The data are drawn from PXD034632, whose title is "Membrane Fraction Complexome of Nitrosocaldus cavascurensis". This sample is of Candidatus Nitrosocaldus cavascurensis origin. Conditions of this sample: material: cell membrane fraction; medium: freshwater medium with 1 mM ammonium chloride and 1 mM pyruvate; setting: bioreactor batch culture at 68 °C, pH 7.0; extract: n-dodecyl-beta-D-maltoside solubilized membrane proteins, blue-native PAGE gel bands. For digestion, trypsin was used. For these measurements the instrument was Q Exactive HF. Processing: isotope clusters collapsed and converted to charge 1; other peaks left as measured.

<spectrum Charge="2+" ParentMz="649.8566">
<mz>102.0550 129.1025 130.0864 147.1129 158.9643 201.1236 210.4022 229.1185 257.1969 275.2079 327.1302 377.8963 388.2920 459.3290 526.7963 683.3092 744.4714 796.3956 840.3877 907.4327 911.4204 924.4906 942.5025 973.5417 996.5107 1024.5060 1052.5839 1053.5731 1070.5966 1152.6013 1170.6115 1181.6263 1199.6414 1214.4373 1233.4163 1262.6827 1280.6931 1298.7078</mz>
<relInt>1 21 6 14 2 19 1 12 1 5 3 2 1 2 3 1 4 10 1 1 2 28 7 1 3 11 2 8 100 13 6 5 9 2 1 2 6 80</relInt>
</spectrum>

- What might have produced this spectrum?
  VEPNDREALKK (high)

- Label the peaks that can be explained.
  - imm(E), 102.0550
- y1-H2O, 129.1025
- y1-NH3, 130.0864
- y1, 147.1129
- a2, 201.1236
- b2, 229.1185
- y2-H2O, 257.1969
- y2, 275.2079
- PND internal, 327.1302
- y3, 388.2920
- y4, 459.3290
- y9-H2O(2+), 526.7963
- PNDREA internal, 683.3092
- y6, 744.4714
- b7, 840.3877
- b8, 911.4204
- y8, 973.5417
- a9, 996.5107
- b9, 1024.5060
- y9-H2O, 1052.5839
- y9-NH3, 1053.5731
- y9, 1070.5966
- b10, 1152.6013
- y10-H2O, 1181.6263
- y10, 1199.6414
- precursor, 1298.7078

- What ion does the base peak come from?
  At m/z 1070.5966 the ion is y9, which denotes the last 9 residues (PNDREALKK), charge 1+.

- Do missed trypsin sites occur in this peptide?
  Number missed: 2, directly after R6 and K10.